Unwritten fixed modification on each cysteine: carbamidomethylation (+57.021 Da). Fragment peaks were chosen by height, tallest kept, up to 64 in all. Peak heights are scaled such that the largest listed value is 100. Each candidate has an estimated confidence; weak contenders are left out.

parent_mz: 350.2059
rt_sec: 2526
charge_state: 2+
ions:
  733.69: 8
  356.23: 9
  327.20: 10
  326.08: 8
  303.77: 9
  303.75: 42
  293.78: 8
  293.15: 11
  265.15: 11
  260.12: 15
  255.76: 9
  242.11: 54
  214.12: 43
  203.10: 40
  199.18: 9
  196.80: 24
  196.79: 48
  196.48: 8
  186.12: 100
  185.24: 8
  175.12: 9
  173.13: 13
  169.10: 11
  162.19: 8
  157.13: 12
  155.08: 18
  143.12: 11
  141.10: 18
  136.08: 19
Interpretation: NVIIGPS [probable]
PTMs: none
Elemental formula: C31H54N8O10
Source protein: Protein-glutamine gamma-glutamyltransferase 2 (TGM2, A0A9L0SHK9)
Organism: Equus caballus
Measured neutral mass: 698.397 Da
Peak labels: a2 186.12, y3-18 242.11, b2 214.12, y2 203.10, int GP 155.08, y3 260.12, b3 327.20

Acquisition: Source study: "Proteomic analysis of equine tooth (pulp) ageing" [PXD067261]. organism=Equus caballus. Recorded for this sample: material: dental pulp of cheek tooth; extract: guanidine hydrochloride extract. Digestion protease: trypsin. The experiment used Q Exactive HF as its mass spectrometer.